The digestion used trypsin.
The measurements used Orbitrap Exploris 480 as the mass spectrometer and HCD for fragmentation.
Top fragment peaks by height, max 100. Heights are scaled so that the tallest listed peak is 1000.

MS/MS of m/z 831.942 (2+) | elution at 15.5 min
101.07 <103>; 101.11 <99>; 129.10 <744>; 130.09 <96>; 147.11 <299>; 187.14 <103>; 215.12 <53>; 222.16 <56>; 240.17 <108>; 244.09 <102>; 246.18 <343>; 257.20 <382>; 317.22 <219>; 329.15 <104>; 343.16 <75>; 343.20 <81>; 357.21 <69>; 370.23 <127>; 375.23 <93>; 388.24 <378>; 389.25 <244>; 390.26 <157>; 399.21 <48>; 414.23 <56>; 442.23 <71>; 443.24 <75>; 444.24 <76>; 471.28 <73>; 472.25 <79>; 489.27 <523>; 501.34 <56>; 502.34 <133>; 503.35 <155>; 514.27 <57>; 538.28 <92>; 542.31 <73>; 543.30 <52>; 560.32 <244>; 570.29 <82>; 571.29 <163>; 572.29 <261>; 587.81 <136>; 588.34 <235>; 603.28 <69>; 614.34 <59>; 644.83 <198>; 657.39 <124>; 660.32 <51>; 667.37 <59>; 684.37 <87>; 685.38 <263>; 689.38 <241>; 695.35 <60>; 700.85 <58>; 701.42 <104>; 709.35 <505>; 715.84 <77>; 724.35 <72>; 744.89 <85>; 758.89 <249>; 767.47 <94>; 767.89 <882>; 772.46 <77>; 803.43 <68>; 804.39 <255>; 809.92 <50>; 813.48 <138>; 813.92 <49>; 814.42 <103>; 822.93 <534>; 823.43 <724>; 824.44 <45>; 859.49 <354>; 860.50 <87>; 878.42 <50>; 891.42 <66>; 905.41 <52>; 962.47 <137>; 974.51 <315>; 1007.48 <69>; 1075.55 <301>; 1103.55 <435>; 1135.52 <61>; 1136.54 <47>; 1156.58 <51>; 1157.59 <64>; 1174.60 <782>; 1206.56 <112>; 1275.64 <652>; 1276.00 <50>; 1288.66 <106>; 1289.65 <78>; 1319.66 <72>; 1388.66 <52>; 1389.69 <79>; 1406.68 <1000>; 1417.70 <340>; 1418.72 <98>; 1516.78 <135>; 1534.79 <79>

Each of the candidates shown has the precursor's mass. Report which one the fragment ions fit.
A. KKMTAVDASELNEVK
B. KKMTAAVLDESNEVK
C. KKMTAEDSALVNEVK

Selected: C, KKMTAEDSALVNEVK.

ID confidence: confident
Fragment ions: {"a1": 101.11, "y1-H2O": 129.10, "y1-NH3": 130.09, "y1": 147.11, "b2-NH3": 240.17, "internal-NE": 244.09, "y2": 246.18, "b2": 257.20, "internal-VNE": 343.16, "y3-H2O": 357.21, "b3-H2O": 370.23, "y3": 375.23, "b3": 388.24, "internal-VNEV": 442.23, "b4-H2O": 471.28, "y4-NH3": 472.25, "y4": 489.27, "b10++": 538.28, "b5-H2O": 542.31, "b5-NH3": 543.30, "b5": 560.32, "b11++": 587.81, "y5": 588.34, "b12++": 644.83, "b13-NH3++": 700.85, "y6": 701.42, "b13++": 709.35, "b14++": 758.89, "y14++": 767.89, "y7": 772.46, "b7": 804.39, "precursor-H2O++": 822.93, "precursor-NH3++": 823.43, "y8": 859.49, "b8": 891.42, "b9": 962.47, "y9": 974.51, "b10": 1075.55, "y10": 1103.55, "b11-H2O": 1156.58, "b11-NH3": 1157.59, "b11": 1174.60, "y12": 1275.64, "b12": 1288.66, "y13-H2O": 1388.66, "y13": 1406.68, "b13": 1417.70, "b14": 1516.78, "y14": 1534.79}